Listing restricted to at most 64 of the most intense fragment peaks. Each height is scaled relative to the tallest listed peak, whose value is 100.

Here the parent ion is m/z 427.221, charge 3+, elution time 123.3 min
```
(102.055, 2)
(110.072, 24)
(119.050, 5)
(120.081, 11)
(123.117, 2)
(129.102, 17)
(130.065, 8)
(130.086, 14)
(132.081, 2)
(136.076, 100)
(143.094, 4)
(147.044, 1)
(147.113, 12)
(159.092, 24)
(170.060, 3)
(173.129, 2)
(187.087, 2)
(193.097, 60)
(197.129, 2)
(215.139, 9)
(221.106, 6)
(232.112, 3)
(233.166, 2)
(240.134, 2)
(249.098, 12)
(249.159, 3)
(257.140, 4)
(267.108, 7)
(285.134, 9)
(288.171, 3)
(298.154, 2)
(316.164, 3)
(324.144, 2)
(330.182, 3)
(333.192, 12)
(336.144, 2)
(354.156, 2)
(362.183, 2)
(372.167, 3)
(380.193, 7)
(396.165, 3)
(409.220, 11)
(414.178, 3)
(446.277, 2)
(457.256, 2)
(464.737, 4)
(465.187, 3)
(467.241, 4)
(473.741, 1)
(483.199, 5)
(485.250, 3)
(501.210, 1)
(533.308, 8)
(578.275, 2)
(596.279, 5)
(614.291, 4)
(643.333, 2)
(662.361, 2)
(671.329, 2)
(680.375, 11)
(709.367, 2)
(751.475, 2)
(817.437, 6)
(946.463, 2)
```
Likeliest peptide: GYIEHFSLWK
Match probability: 99%
Alternative assignments: none
Mods: none
Molecular formula: C63H86N14O15
Bond coverage: 7 of 9
Neutral mass: 1278.641 Da
Ion assignments: 102.055 Imm-E, 110.072 Imm-H, 120.081 Imm-F, 129.102 y1-H2O, 130.086 y1-NH3, 136.076 Imm-Y, 147.113 y1, 159.092 Imm-W, 193.097 a2, 249.098 EH-H2O internal, 257.140 HF-CO internal, 267.108 EH internal, 285.134 HF internal, 316.164 b3-H2O, 333.192 y2, 354.156 HFS-H2O internal, 362.183 IEH-H2O internal, 372.167 HFS internal, 380.193 IEH internal, 396.165 EHF-H2O internal, 409.220 y6 2+, 414.178 EHF internal, 446.277 y3, 464.737 y7-H2O 2+, 473.741 y7 2+, 485.250 HFSL internal, 501.210 EHFS internal, 533.308 y4, 662.361 y5-H2O, 680.375 y5, 817.437 y6

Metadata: The analysed material came from Homo sapiens. Experimental condition: material: fibroblast cells; treatment: interleukin 1-beta; extract: nuclear protein fraction; method: data-dependent LC-MS/MS, Q Exactive, label-free. The proteins had been digested by trypsin. How were the ions fragmented? By HCD.